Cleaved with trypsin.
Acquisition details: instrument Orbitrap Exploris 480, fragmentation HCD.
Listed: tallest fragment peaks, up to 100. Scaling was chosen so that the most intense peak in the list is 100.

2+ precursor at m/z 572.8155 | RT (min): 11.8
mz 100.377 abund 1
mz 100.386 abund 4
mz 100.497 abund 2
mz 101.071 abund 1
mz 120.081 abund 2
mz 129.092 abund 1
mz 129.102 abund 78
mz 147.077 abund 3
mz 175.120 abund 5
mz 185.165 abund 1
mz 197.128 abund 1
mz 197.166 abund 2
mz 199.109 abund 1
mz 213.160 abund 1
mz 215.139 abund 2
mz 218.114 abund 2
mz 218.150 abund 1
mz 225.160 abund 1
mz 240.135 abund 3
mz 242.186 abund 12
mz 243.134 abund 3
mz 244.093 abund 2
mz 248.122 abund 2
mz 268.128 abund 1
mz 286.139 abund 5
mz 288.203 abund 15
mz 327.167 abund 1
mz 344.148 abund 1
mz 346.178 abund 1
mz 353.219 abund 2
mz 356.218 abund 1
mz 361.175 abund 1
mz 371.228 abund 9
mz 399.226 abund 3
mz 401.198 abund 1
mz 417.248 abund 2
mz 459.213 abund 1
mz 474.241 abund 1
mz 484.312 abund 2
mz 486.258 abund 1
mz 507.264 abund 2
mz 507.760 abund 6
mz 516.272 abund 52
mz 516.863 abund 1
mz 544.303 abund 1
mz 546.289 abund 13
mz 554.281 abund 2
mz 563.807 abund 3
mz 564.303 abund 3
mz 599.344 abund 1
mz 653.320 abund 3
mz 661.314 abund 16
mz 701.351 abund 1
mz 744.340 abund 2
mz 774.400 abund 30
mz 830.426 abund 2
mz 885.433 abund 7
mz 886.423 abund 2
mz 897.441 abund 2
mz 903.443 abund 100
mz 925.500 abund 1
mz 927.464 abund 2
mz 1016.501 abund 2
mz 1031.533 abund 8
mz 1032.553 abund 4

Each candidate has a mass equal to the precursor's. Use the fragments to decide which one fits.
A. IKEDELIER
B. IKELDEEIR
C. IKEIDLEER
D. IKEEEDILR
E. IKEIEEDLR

The peptide is IKELDEEIR (B). The matched b and y ions number 9 for A, 13 for B, 11 for C, 9 for D and 10 for E.

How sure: near certain, 99%
Annotated peaks: y(1) at 175.120, y(2) at 288.203, y(3) at 417.248, y(4) at 546.289, y(5) at 661.314, y(6) at 774.400, y(7) at 903.443, y(8) at 1031.533, y(8)(2+) at 516.272, b(2) at 242.186, b(3) at 371.228, b(4) at 484.312, b(5) at 599.344, y(7)-18 at 885.433, y(7)-17 at 886.423, y(8)-18(2+) at 507.264, y(8)-17(2+) at 507.760, b(2)-17 at 225.160, b(3)-18 at 353.219, p-18(2+) at 563.807, p-17(2+) at 564.303, EL-28 internal at 215.139, EL internal at 243.134, KELD internal at 486.258